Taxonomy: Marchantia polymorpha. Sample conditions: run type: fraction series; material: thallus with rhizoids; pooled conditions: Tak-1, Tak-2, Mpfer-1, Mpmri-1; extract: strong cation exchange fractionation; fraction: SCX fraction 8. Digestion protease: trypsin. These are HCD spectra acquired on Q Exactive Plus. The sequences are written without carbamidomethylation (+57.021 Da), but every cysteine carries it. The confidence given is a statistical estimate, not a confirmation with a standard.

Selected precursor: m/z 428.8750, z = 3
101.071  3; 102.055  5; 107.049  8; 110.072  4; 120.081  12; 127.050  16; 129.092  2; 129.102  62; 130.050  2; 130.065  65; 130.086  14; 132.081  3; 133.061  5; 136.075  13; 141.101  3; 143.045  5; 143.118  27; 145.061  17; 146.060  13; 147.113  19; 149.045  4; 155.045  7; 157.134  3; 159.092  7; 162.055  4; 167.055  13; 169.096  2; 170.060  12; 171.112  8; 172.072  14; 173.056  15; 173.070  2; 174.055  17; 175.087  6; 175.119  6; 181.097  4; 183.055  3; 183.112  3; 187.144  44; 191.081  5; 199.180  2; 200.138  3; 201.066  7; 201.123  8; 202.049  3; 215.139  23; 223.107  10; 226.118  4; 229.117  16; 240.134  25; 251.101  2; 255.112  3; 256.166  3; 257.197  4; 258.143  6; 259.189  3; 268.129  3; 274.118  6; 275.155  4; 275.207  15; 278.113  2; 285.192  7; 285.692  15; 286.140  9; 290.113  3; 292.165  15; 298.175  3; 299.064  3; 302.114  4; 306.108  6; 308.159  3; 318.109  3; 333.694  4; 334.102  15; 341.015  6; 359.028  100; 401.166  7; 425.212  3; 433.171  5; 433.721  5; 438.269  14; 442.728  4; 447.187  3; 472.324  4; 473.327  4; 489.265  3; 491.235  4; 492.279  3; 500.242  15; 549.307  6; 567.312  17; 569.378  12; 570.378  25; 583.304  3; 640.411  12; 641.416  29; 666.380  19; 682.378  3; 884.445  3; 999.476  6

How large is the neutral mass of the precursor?
The calculation (m/z − 1.00728) × 3 returns 1283.603 Da.

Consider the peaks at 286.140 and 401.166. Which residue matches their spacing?
Spacing 115.026 -> aspartate (D), residue mass 115.027.

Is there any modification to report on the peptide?
Yes; dioxidation on W5.

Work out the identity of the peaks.
y1 = 147.113, y2 = 275.207, y3 = 438.269, y4 = 567.312, y5 = 666.380, y5++ = 333.694, y6 = 884.445, y6++ = 442.728, y7 = 999.476, y7++ = 500.242, b2 = 173.056, b3 = 286.140, b4 = 401.166, y1-H2O = 129.102, y1-NH3 = 130.086, y2-H2O = 257.197, y4-H2O = 549.307, y4-H2O++ = 275.155, y6-H2O++ = 433.721, y7-H2O++ = 491.235, b2-H2O = 155.045, b3-H2O = 268.129, a2 = 145.061, a3 = 258.143, int DW[Dioxidation]V = 433.171, int IDW[Dioxidation] = 447.187, imm E = 102.055, imm Y = 136.075, imm W = 159.092

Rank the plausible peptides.
DGIDW[Dioxidation]VEYKK
Reliability: 90%